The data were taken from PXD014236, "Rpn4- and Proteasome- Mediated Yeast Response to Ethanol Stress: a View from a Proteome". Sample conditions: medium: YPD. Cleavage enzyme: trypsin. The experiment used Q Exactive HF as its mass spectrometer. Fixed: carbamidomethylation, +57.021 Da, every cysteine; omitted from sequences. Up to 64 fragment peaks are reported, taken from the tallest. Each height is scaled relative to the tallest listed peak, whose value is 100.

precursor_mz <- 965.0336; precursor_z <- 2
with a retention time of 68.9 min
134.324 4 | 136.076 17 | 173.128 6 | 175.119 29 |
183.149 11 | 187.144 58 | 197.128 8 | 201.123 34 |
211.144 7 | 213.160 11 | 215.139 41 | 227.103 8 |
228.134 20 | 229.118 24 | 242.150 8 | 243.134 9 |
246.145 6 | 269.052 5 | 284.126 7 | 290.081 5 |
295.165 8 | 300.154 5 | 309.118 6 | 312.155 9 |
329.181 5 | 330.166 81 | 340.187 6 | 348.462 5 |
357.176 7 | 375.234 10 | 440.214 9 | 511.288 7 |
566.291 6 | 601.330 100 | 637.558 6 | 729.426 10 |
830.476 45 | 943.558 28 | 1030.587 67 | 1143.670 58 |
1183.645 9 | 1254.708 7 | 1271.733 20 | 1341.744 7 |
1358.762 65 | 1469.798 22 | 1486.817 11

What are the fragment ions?
m/z 173.13: internal LS-CO
m/z 175.12: y1
m/z 187.14: a2
m/z 197.13: b2-H2O
m/z 201.12: internal LS
m/z 215.14: b2
m/z 227.10: internal PE
m/z 229.12: internal LD
m/z 242.15: internal LQ
m/z 243.13: internal EL
m/z 312.16: b3-H2O
m/z 329.18: internal LQS
m/z 330.17: b3
m/z 340.19: internal PEL
m/z 357.18: internal DLQ
m/z 375.23: y3
m/z 601.33: y5
m/z 729.43: y6
m/z 830.48: y7
m/z 943.56: y8
m/z 1030.59: y9
m/z 1143.67: y10
m/z 1254.71: y11-NH3
m/z 1271.73: y11
m/z 1341.74: y12-NH3
m/z 1358.76: y12
m/z 1469.80: y13-NH3
m/z 1486.82: y13

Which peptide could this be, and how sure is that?
TLDLQSQLSITKPELSR [99%]

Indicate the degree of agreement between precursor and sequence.
Calculated m/z 965.0362 implies an error of -2.7 ppm.